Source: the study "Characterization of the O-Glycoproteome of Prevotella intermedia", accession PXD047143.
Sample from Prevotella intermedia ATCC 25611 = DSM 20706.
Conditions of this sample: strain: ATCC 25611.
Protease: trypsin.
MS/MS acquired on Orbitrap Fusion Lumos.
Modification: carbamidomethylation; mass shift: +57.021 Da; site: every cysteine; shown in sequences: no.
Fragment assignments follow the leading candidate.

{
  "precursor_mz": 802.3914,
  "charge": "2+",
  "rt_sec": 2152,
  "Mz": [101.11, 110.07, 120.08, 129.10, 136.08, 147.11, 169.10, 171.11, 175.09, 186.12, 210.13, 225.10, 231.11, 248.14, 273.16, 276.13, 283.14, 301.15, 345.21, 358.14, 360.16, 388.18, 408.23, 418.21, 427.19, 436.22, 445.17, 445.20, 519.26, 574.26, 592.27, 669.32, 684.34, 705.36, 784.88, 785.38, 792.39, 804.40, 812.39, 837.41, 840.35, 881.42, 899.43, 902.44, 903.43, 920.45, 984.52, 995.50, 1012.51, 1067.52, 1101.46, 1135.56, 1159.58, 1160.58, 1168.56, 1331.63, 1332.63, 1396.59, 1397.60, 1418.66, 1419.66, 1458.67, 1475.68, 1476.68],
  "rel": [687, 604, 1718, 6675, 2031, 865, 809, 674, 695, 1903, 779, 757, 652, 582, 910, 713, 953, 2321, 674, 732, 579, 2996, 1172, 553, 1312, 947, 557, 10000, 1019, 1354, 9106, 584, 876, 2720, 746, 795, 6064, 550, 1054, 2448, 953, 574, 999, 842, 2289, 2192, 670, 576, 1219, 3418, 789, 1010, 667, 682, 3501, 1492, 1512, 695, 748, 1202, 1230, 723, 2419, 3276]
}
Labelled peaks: {"a1": 101.11, "immonium F": 120.08, "y1-H2O": 129.10, "immonium Y": 136.08, "y1": 147.11, "b2-NH3": 169.10, "b2": 186.12, "FQ-CO internal": 248.14, "b3": 273.16, "FQ internal": 276.13, "y3-H2O": 283.14, "y3": 301.15, "y4": 388.18, "a4": 408.23, "b4-H2O": 418.21, "y5-H2O": 427.19, "b4": 436.22, "y5": 445.20, "b5-H2O": 519.26, "y6-H2O": 574.26, "y6": 592.27, "b6": 684.34, "y7": 705.36, "y8": 792.39, "b7": 812.39, "b8-H2O": 881.42, "b8": 899.43, "y9-H2O": 902.44, "y9-NH3": 903.43, "y9": 920.45, "a9": 984.52, "b9": 1012.51, "y10": 1067.52, "b10": 1159.58, "b10 13C": 1160.58, "y11": 1168.56, "y12": 1331.63, "y12 13C": 1332.63, "y13": 1418.66, "y13 13C": 1419.66, "y14-NH3": 1458.67, "y14": 1475.68, "y14 13C": 1476.68}
Leading candidate: KGSYTFQSLFGSN(-nh3)GK (70%)